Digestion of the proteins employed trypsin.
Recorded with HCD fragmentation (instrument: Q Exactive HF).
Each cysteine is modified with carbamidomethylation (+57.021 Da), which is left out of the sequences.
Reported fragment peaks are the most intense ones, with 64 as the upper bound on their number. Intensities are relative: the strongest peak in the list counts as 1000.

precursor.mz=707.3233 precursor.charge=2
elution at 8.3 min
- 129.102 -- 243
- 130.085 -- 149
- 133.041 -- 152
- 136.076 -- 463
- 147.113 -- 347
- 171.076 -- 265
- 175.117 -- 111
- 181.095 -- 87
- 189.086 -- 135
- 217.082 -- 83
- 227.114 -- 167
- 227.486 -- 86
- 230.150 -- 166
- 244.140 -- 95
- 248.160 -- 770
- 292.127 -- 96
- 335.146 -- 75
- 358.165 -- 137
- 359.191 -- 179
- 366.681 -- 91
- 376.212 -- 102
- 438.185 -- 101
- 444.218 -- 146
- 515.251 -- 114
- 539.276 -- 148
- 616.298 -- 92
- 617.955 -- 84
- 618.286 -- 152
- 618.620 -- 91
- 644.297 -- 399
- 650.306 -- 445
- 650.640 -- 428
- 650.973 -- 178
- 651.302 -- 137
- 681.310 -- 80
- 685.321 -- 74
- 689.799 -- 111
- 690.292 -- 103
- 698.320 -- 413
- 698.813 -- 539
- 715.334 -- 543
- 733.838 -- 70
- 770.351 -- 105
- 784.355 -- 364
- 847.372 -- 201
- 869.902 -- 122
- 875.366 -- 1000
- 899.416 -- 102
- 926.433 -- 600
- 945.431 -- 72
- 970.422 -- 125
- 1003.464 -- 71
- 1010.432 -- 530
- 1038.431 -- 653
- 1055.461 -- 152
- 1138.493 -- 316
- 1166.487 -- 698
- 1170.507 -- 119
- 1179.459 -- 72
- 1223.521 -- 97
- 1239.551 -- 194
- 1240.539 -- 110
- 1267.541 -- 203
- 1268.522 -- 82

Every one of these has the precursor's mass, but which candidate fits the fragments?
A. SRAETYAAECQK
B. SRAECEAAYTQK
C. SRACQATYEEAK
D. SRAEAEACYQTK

D fits best.

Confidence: 0.99
Marked peaks: y1-H2O at 129.10 | y1-NH3 at 130.09 | C(cam) immonium at 133.04 | Y immonium at 136.08 | y1 at 147.11 | b2-NH3 at 227.11 | y2-H2O at 230.15 | b2 at 244.14 | y2 at 248.16 | internal YQ at 292.13 | b7++ at 358.17 | y3-NH3 at 359.19 | y3 at 376.21 | b8++ at 438.19 | b4 at 444.22 | b5 at 515.25 | y4 at 539.28 | a6 at 616.30 | b6 at 644.30 | y5-H2O at 681.31 | precursor-H2O++ at 698.32 | precursor-NH3++ at 698.81 | b7 at 715.33 | y6 at 770.35 | a8 at 847.37 | b8 at 875.37 | y8 at 970.42 | a9 at 1010.43 | b9 at 1038.43 | a10 at 1138.49 | b10 at 1166.49 | y10 at 1170.51 | b11 at 1267.54